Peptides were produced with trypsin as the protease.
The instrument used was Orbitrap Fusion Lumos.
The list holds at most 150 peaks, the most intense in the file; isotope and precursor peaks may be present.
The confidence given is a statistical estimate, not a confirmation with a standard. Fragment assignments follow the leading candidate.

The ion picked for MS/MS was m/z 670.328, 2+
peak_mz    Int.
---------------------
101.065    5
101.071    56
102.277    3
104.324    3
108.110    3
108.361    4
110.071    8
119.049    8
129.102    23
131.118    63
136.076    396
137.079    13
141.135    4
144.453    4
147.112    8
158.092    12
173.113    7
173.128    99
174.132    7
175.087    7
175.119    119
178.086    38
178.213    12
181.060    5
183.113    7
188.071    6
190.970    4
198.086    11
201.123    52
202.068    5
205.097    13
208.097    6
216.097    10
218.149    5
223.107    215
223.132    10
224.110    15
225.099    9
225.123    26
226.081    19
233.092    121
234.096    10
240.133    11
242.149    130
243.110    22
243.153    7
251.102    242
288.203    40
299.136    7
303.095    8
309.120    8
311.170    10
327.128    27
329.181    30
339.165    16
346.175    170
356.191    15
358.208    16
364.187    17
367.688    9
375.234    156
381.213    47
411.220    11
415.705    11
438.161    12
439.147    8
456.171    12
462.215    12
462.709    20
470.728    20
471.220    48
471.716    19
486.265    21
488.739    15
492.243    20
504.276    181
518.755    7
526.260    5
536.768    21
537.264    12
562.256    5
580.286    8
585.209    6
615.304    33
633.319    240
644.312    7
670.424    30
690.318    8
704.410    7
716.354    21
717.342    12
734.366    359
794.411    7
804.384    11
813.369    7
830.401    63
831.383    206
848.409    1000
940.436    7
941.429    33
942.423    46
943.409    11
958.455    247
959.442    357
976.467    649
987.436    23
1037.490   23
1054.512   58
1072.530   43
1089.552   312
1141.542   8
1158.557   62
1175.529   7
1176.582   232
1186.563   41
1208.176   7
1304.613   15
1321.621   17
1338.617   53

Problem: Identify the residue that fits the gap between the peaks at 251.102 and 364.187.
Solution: Spacing 113.085 -> leucine or isoleucine (L/I), residue mass 113.084.

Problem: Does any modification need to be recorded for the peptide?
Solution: No, nothing to report.

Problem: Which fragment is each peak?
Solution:
y1+ +R	175.119
y2+ +L	288.203
y3+ +S	375.234
y4+ +E	504.276
y5+ +E	633.319
y6+ +T	734.366
y6++	367.688
y7+ +N	848.409
y8+ +Q	976.467
y8++	488.739
y9+ +L	1089.552
y10+ +S	1176.582
b2+ +YS	251.102
b3+ +L	364.187
b4+ +Q	492.243
y1-NH3+	158.092
y3-NH3+	358.208
y4-H2O+	486.265
y5-H2O+	615.304
y6-H2O+	716.354
y6-NH3+	717.342
y7-H2O+	830.401
y7-NH3+	831.383
y7-H2O++	415.705
y8-H2O+	958.455
y8-NH3+	959.442
y9-NH3+	1072.530
y9-NH3++	536.768
y10-NH3++	580.286
b2-H2O+	233.092
b3-H2O+	346.175
a2+	223.107
int. SL-CO	173.128
int. SL-H2O	183.113
int. NT-H2O	198.086
int. SL	201.123
int. NT	216.097
int. LQ	242.149
int. QN	243.110
int. SLQ-H2O	311.170
int. SLQ	329.181
int. LQN	356.191
Q immonium	101.071
Y immonium	136.076
Y immonium isotope	137.079
int. SL-CO isotope	174.132
a2+ isotope	224.110
b2-H2O+ isotope	234.096
int. LQ isotope	243.153

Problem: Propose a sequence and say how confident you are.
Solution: YSLQNTEESLR
Confidence in the match: secure
Could also be: none

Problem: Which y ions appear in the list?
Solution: y1, y2, y3, y4, y5, y6, y7, y8, y9 and y10.

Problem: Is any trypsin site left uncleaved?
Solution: No missed sites.